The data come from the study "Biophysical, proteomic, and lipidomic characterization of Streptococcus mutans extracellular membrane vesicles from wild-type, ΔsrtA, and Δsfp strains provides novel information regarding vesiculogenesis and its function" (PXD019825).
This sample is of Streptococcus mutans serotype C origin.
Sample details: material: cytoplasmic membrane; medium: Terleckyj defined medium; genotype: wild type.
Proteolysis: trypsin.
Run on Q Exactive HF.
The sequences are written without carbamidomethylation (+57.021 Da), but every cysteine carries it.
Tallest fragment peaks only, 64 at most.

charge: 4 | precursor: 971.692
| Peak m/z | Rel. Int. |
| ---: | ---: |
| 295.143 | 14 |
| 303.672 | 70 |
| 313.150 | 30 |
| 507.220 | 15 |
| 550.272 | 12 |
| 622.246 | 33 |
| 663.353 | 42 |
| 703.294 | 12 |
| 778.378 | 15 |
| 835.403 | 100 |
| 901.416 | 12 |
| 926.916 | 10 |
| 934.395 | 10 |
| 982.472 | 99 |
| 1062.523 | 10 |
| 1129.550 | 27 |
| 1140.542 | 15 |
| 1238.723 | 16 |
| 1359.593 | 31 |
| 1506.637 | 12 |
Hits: {"TDPENGPLNHLSQQNSSSINPFFDDFFGDLNNFR": 0.60, "something unlisted": 0.40}
Measured neutral mass: 3882.739 Da
Ion assignments:
internal FF 295.143
internal PFFD 507.220
y(4) 550.272
internal PFFDD 622.246
y(5) 663.353
y(6) 778.378
y(7) 835.403
b(17)-H2O++ 901.416
y(8) 982.472
y(9) 1129.550
y(11) 1359.593